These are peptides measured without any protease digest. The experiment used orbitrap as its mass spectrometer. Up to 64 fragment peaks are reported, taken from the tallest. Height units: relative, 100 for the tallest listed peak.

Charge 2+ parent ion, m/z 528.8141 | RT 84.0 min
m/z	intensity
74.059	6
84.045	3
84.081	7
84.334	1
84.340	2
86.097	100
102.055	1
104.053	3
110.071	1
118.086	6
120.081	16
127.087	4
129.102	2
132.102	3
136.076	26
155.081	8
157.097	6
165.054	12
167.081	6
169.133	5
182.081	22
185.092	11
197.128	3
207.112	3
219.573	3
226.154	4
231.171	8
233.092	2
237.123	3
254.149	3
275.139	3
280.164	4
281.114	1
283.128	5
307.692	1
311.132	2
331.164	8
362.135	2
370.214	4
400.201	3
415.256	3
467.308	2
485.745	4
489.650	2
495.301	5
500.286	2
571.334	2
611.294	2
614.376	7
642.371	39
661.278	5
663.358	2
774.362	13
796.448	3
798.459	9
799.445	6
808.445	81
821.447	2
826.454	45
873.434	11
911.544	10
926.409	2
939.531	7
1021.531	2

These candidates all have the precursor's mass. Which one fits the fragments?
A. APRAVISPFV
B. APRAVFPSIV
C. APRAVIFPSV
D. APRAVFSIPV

Candidate B. The matched b and y ions number 3 for A, 8 for B, 3 for C and 5 for D.

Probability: 0.99
Identified fragments: immonium L/I (86.097), y1 (118.086), immonium F (120.081), PS-CO internal (157.097), PS-H2O internal (167.081), PS internal (185.092), y2 (231.171), b7++ (370.214), y4 (415.256), a5 (467.308), b5 (495.301), PRAVF internal (571.334), a6 (614.376), b6 (642.371), a8 (798.459), b8-H2O (808.445), b8 (826.454), a9 (911.544), b9 (939.531)